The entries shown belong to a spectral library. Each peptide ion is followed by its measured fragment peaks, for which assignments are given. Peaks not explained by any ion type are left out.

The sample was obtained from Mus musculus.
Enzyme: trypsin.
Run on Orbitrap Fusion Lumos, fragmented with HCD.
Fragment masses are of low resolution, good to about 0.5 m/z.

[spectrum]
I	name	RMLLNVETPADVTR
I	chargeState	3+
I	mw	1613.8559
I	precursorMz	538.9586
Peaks
(104.07 140) [Imm-M]
(129.09 276) [a1+]
(175.13 123) [y1+]
(201.10 299) [b3++]
(329.74 446) [y6++]
(364.23 116) [b6++]
(375.17 85) [y3+]
(401.14 120) [b3+]
(479.21 90) [b8++]
(490.25 254) [y4+]
(514.34 185) [b4+]
(561.28 241) [y5+]
(628.31 782) [b5+]
(629.32 230) [b5+ isotope]
(658.28 999) [y6+]
(659.34 469) [y6+ isotope]
(727.35 354) [b6+]
(728.36 146) [b6+ isotope]
(759.33 429) [y7+]
(760.34 193) [y7+ isotope]
(856.43 288) [b7+]
(857.40 180) [b7+ isotope]
(888.40 178) [y8+]
(957.43 130) [b8+]
(958.40 83) [b8+ isotope]
Probability: 99%

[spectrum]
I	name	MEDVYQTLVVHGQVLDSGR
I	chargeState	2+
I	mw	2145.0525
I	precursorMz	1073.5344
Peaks
(175.20 84) [y1+]
(233.13 79) [a2+]
(261.13 179) [b2+]
(319.13 546) [y3+]
(376.17 618) [b3+]
(377.04 86) [b3+ isotope]
(434.06 134) [y4+]
(447.16 307) [a4+]
(475.12 321) [b4+]
(476.10 94) [b4+ isotope]
(484.71 63) [y9++]
(547.26 135) [y5+]
(610.21 126) [a5+]
(638.14 166) [b5+]
(646.28 178) [y6+]
(691.07 114) [y13++]
(745.95 87) [y14-H2O++]
(749.12 124) [b6-NH3+]
(754.92 194) [y14++]
(766.14 138) [b6+]
(767.31 63) [b6+ isotope]
(774.40 136) [y7+]
(831.34 999) [y8+]
(832.39 211) [y8+ isotope]
(836.56 313) [y15++]
(849.25 170) [b7-H2O+]
(850.12 62) [b7-H2O+ isotope]
(867.19 149) [b7+]
(886.01 169) [y16++]
(943.76 119) [y17++]
(950.43 68) [y9-H2O+]
(962.37 138) [b8-H2O+]
(968.44 844) [y9+]
(969.48 358) [y9+ isotope]
(1067.57 115) [y10+]
(1068.45 70) [y10+ isotope]
(1166.52 74) [y11+]
(1279.68 115) [y12+]
(1280.80 79) [y12+ isotope]
(1380.67 69) [y13+]
(1671.75 76) [y15+]
Probability: 99%